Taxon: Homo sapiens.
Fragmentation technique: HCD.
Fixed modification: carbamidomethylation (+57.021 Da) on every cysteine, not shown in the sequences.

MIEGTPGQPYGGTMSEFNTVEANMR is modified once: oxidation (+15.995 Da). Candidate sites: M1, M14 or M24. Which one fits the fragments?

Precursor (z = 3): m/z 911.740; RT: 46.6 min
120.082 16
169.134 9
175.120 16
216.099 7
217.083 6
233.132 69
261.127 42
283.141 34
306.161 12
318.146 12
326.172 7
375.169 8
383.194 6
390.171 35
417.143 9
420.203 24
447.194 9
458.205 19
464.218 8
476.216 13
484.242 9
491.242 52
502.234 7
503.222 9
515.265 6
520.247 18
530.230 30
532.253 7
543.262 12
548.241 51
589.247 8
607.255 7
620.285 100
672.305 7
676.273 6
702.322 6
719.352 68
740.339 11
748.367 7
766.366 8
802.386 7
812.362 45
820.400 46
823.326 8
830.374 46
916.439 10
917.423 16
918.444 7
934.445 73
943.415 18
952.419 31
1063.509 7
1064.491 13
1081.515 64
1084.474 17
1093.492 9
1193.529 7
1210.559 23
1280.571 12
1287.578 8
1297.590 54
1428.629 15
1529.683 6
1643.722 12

Modified at M1: M[Oxidation]IEGTPGQPYGGTMSEFNTVEANMR. On the basis of b_2 at 261.127, b_3 at 390.171 and b_5 at 548.241, the site that fits is M1, not M14. Modification at M1 explains y_5 at 620.285, y_6 at 719.352 and y_8 at 934.445; modification at M24 does not.

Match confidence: 99%
Annotated peaks:
- 175.120: y_1
- 306.161: y_2
- 420.203: y_3
- 491.242: y_4
- 620.285: y_5
- 719.352: y_6
- 820.400: y_7
- 934.445: y_8
- 1081.515: y_9
- 1210.559: y_10
- 1297.590: y_11
- 1428.629: y_12
- 1529.683: y_13
- 1643.722: y_15
- 952.419: y_17²⁺
- 1093.492: y_20²⁺
- 261.127: b_2
- 390.171: b_3
- 447.194: b_4
- 548.241: b_5
- 702.322: b_7
- 830.374: b_8
- 802.386: y_7-H2O
- 916.439: y_8-H2O
- 917.423: y_8-NH3
- 1063.509: y_9-H2O
- 1064.491: y_9-NH3
- 532.253: y_9-H2O²⁺
- 1193.529: y_10-NH3
- 1280.571: y_11-NH3
- 943.415: y_17-H2O²⁺
- 326.172: b_3-CH4SO
- 383.194: b_4-CH4SO
- 484.242: b_5-CH4SO
- 530.230: b_5-H2O
- 812.362: b_8-H2O
- 1287.578: b_13-H2O
- 233.132: a_2
- 520.247: a_5
- 216.099: int(NT)
- 217.083: int(SE)
- 283.141: int(PGQ)
- 318.146: int(PYG)
- 375.169: int(PYGG)
- 476.216: int(PYGGT)
- 543.262: int(PGQPY)
- 607.255: int(PYGGTM)
- 120.082: imm F